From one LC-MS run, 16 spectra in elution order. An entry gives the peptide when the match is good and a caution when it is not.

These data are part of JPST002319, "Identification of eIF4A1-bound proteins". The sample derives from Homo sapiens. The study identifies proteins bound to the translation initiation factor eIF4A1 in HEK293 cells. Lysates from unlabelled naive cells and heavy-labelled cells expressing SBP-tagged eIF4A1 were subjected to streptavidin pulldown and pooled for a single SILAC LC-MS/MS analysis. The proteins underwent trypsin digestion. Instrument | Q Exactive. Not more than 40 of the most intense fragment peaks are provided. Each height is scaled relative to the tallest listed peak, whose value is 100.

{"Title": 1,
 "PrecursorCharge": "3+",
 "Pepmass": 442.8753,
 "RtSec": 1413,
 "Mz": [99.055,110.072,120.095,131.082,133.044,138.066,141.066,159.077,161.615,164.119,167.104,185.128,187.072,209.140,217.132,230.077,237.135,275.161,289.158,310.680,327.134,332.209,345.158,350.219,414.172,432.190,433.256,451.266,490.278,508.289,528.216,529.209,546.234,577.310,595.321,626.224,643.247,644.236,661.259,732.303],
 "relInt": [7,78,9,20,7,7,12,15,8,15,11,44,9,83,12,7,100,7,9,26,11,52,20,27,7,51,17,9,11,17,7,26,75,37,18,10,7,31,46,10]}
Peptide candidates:
  HVLTGSADNSC(cam)R(+10) | very strong, 99%
Ion assignments: 110.072 (imm H), 131.082 (int TG-CO), 133.044 (imm C(cam)), 141.066 (int TG-H2O), 159.077 (int TG), 185.128 (y1), 187.072 (int AD), 209.140 (a2), 217.132 (b4-H2O++), 230.077 (int DN), 237.135 (b2), 289.158 (b6-H2O++), 332.209 (b3-H2O), 345.158 (y2), 350.219 (b3), 432.190 (y3), 433.256 (b4-H2O), 451.266 (b4), 490.278 (b5-H2O), 508.289 (b5), 529.209 (y4-NH3), 546.234 (y4), 577.310 (b6-H2O), 595.321 (b6), 643.247 (y5-H2O), 644.236 (y5-NH3), 661.259 (y5), 732.303 (y6)

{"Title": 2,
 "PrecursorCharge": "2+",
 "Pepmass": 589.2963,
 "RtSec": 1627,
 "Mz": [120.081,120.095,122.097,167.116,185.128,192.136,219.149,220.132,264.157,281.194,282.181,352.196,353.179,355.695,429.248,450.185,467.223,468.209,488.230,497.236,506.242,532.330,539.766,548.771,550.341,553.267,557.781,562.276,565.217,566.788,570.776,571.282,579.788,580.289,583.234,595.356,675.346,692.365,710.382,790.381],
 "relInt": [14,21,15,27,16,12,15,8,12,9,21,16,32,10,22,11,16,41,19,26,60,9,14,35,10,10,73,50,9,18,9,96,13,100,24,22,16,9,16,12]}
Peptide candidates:
  R(+10)ADDDR(+10)FPR(+10) | very strong, 99%
Ion assignments: 120.081 (imm F), 167.116 (y1-H2O), 185.128 (y1), 282.181 (y2), 353.179 (b3), 355.695 (y5++), 429.248 (y3), 468.209 (b4), 488.230 (b8-H2O++), 497.236 (b8++), 506.242 (y8++), 565.217 (b5-H2O), 580.289 (prec-H2O++), 583.234 (b5), 595.356 (y4), 692.365 (y5-H2O), 710.382 (y5)

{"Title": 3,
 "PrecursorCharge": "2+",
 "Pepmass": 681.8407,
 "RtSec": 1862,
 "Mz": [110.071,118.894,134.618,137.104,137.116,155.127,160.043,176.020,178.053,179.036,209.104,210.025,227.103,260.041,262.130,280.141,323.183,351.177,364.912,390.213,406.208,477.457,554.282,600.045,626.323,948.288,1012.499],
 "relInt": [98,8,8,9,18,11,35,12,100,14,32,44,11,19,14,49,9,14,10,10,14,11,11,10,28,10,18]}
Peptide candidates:
  AAHASADLPEASSK(+8) | strong, 90%
Ion assignments: 110.071 (imm H), 137.116 (y1-H2O), 155.127 (y1), 262.130 (b3-H2O), 280.141 (b3), 323.183 (a4), 351.177 (b4), 626.323 (y6), 1012.499 (y10)

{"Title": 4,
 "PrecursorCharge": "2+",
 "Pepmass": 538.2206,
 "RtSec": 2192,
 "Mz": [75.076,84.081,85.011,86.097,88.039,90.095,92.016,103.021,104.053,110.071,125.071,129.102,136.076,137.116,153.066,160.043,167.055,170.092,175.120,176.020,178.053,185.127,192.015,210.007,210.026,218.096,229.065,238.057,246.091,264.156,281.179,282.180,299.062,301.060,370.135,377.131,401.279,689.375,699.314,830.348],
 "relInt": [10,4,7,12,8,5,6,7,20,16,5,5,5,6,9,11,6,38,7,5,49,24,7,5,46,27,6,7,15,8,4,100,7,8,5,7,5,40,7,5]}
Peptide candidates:
  NMMAAC(cam)DPR(+10) | very strong, 98%
Ion assignments: 88.039 (imm D), 104.053 (imm M), 185.127 (y1), 218.096 (a2), 229.065 (b2-NH3), 246.091 (b2), 282.180 (y2), 377.131 (b3), 699.314 (y6), 830.348 (y7)

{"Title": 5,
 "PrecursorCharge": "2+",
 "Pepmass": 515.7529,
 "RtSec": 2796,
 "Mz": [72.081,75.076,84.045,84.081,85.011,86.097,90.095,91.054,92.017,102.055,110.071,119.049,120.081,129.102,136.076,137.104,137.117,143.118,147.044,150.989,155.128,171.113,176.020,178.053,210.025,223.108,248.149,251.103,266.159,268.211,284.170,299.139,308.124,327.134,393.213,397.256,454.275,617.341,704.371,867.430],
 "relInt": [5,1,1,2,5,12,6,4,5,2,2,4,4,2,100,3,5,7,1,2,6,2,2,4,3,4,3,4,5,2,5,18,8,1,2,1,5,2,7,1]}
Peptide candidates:
  YYSYGLEK(+8) | very strong, 99%
Ion assignments: 84.045 (imm E-H2O), 86.097 (imm L/I), 102.055 (imm E), 136.076 (imm Y), 137.117 (y1-H2O), 143.118 (int GL-CO), 155.128 (y1), 171.113 (int GL), 223.108 (int YS-CO), 251.103 (int YS), 266.159 (y2-H2O), 284.170 (y2), 299.139 (a2), 308.124 (int SYG), 327.134 (b2), 397.256 (y3), 454.275 (y4), 617.341 (y5), 704.371 (y6), 867.430 (y7)

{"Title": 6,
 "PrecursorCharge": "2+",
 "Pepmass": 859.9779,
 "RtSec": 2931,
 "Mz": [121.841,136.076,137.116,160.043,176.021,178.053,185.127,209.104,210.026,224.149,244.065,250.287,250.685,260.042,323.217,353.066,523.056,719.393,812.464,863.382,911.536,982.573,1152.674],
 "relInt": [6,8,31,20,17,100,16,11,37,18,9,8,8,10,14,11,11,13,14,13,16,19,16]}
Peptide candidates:
  SK(+8)VDEAVAVLQAHHAK(+8) | strong, 90%
Ion assignments: 137.116 (y1-H2O), 224.149 (b2), 323.217 (b3), 812.464 (y7), 911.536 (y8), 982.573 (y9), 1152.674 (y11)

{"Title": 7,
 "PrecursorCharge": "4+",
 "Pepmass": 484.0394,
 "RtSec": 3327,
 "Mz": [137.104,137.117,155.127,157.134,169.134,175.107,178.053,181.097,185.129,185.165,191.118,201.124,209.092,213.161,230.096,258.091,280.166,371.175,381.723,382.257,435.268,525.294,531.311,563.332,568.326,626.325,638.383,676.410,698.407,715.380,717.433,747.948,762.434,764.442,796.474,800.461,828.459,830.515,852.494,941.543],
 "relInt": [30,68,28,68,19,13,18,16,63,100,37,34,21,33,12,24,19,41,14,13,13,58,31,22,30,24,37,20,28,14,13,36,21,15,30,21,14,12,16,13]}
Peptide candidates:
  LVEPVGR(+10)PSILK(+8)EDNLK(+8) | very strong, 99%
Ion assignments: 137.117 (y1-H2O), 155.127 (y1), 185.165 (a2), 213.161 (b2), 381.723 (y6++), 382.257 (y3), 626.325 (y5), 676.410 (int PSILK(+8)E), 698.407 (y12++), 747.948 (y13++), 762.434 (y6), 796.474 (y14++)

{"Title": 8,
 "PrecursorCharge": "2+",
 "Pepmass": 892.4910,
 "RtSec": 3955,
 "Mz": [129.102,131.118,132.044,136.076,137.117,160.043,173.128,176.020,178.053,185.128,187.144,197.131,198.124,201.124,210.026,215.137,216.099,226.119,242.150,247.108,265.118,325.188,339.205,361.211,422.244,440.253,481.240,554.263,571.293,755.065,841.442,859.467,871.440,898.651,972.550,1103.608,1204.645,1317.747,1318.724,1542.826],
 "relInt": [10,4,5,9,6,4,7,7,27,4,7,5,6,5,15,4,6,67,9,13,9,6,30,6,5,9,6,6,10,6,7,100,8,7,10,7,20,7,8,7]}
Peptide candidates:
  LQPQITMIPPSAQPPR(+10) | very strong, 99%
Ion assignments: 185.128 (y1), 198.124 (int QP-CO), 226.119 (int QP), 242.150 (b2), 339.205 (b3), 440.253 (int PQIT), 481.240 (int PPSAQ), 571.293 (int PQITM), 859.467 (y8), 972.550 (y9), 1103.608 (y10), 1204.645 (y11), 1317.747 (y12), 1542.826 (y14)

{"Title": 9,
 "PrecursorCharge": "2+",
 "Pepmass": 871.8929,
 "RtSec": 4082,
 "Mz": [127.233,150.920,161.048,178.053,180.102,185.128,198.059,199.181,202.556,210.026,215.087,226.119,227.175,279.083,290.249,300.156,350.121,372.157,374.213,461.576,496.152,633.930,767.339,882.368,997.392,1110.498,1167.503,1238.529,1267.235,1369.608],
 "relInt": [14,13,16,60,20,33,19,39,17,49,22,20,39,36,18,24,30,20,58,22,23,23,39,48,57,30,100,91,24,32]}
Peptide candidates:
  LLM(ox)MAGIDDC(cam)YTSAR(+10) | strong, 90%
  LLMM(ox)AGIDDC(cam)YTSAR(+10) | very weak, 10%
The doubt is over which residue is modified.
Ion assignments, assuming the first: 185.128 (y1), 199.181 (a2), 227.175 (b2), 279.083 (int M(ox)M), 350.121 (int M(ox)MA), 374.213 (b3), 767.339 (y6), 882.368 (y7), 997.392 (y8), 1167.503 (y10), 1238.529 (y11)

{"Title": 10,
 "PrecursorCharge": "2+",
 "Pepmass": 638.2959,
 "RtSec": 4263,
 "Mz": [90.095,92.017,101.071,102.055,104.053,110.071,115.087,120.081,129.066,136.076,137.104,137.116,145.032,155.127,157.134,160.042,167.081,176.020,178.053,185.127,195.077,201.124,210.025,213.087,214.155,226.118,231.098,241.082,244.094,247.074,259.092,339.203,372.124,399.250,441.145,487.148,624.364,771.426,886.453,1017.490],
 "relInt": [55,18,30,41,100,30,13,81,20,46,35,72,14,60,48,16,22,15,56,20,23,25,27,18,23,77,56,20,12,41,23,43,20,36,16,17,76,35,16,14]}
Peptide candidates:
  EEMDFPQLMK(+8) | very strong, 99%
Ion assignments: 101.071 (imm Q), 102.055 (a1), 104.053 (imm M), 120.081 (imm F), 137.116 (y1-H2O), 155.127 (y1), 226.118 (int PQ), 231.098 (a2), 241.082 (b2-H2O), 247.074 (int MD), 259.092 (b2), 339.203 (int PQL), 372.124 (b3-H2O), 399.250 (y3), 487.148 (b4-H2O), 624.364 (y5), 771.426 (y6), 886.453 (y7), 1017.490 (y8)

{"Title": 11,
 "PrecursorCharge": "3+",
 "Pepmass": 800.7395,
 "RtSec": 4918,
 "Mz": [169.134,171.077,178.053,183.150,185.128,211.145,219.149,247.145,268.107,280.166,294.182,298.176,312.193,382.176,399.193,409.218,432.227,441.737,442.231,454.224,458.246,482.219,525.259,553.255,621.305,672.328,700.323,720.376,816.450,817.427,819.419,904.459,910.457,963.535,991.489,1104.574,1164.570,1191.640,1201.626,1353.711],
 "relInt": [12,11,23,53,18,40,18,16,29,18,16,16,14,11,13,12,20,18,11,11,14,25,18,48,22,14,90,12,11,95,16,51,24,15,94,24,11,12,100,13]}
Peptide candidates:
  AC(cam)LHAFPLTSTPLSSPVYC(cam)LR(+10) | very strong, 99%
Ion assignments: 183.150 (int PL-CO), 185.128 (y1), 211.145 (int PL), 280.166 (int PLS-H2O), 294.182 (int PLT-H2O), 298.176 (int PLS), 312.193 (int PLT), 399.193 (b7++), 409.218 (y6++), 454.224 (a4), 458.246 (y3), 482.219 (b4), 525.259 (a5), 553.255 (b5), 621.305 (y4), 672.328 (a6), 700.323 (b6), 720.376 (y5), 817.427 (y6), 904.459 (y7), 910.457 (b8), 991.489 (y8), 1104.574 (y9), 1201.626 (y10)

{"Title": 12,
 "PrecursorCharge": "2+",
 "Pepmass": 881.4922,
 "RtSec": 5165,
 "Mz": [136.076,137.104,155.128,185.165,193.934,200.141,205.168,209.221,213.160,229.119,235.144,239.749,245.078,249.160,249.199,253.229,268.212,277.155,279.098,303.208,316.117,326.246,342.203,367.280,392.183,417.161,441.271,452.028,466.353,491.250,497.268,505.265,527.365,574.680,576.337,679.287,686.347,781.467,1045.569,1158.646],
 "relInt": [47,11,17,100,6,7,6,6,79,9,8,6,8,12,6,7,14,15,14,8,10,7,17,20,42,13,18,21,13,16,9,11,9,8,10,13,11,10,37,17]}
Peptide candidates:
  VILDYLYTDEAVVIK(+8) | very strong, 99%
Ion assignments: 136.076 (imm Y), 155.128 (y1), 185.165 (a2), 213.160 (b2), 229.119 (int LD), 245.078 (int DE), 249.160 (int YL-CO), 268.212 (y2), 277.155 (int YL), 279.098 (int DY), 316.117 (int DEA), 326.246 (b3), 342.203 (int ILD), 367.280 (y3), 392.183 (int LDY), 417.161 (int TDEA), 441.271 (b4), 466.353 (y4), 505.265 (int ILDY), 781.467 (y7), 1045.569 (y9), 1158.646 (y10)

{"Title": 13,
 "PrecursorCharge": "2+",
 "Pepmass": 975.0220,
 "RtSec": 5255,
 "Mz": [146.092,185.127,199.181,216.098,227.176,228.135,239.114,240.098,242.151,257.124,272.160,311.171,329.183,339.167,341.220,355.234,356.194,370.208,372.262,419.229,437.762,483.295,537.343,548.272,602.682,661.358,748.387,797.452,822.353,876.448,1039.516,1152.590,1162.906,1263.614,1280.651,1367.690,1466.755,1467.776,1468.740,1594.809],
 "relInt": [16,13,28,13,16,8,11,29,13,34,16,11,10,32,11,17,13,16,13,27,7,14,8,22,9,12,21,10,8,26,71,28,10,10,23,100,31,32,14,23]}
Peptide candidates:
  LLQQVSQIYQSIEFSR(+10) | very strong, 99%
Ion assignments: 185.127 (y1), 199.181 (a2), 216.098 (int SQ), 227.176 (b2), 228.135 (int QV), 242.151 (int LQ), 257.124 (int QQ), 272.160 (y2), 311.171 (int SQI-H2O), 329.183 (int SQI), 355.234 (b3), 356.194 (int QQV), 370.208 (int LQQ), 419.229 (y3), 483.295 (b4), 548.272 (y4), 661.358 (y5), 748.387 (y6), 797.452 (b7), 876.448 (y7), 1039.516 (y8), 1152.590 (y9), 1263.614 (y10-NH3), 1280.651 (y10), 1367.690 (y11), 1466.755 (y12), 1594.809 (y13)

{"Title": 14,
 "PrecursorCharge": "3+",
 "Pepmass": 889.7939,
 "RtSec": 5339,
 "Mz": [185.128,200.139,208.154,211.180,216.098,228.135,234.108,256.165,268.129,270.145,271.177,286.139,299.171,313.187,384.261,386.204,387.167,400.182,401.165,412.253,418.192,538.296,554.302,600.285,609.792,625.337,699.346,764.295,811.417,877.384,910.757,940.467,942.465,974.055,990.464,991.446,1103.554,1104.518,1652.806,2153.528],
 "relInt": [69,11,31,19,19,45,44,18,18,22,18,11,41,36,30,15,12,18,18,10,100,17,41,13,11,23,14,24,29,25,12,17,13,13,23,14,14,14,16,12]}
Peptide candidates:
  AIAGVSGFGYDHLILNVEWAK(+8)PSTN | strong, 90%
Ion assignments: 185.128 (b2), 200.139 (int LN-CO), 208.154 (int AK(+8)), 216.098 (y2-H2O), 228.135 (int LN), 234.108 (y2), 256.165 (b3), 268.129 (int PST-H2O), 286.139 (int PST), 313.187 (b4), 384.261 (a5), 387.167 (int EWA), 400.182 (y4-H2O), 401.165 (y4-NH3), 412.253 (b5), 418.192 (y4), 538.296 (b7-H2O), 554.302 (y5), 625.337 (y6), 811.417 (y7), 940.467 (y8)

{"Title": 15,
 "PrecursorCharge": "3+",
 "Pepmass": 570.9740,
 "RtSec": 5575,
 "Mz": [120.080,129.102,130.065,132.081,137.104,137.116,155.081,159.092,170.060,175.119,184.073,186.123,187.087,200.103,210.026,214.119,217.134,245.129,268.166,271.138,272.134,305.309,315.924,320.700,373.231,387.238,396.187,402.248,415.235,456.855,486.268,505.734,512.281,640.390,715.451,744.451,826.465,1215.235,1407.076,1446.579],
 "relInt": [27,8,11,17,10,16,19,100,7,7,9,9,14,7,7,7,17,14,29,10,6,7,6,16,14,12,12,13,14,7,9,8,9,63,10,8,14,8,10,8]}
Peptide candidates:
  AAGVNVEPFWPGLFAK(+8) | strong, 90%
Ion assignments: 120.080 (imm F), 137.116 (y1-H2O), 155.081 (int PG), 159.092 (imm W), 186.123 (int VN-CO), 200.103 (b3), 214.119 (int VN), 217.134 (int PF-CO), 245.129 (int PF), 268.166 (int PGL), 271.138 (int GVN), 320.700 (y6++), 373.231 (y3), 396.187 (b5-NH3), 415.235 (int PGLF), 486.268 (int PGLFA), 512.281 (b6), 640.390 (y6), 826.465 (y7)

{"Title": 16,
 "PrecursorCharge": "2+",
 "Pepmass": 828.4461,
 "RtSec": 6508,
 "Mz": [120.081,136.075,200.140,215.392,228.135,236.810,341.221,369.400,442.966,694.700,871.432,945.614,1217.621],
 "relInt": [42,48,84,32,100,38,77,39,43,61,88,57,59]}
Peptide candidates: unidentified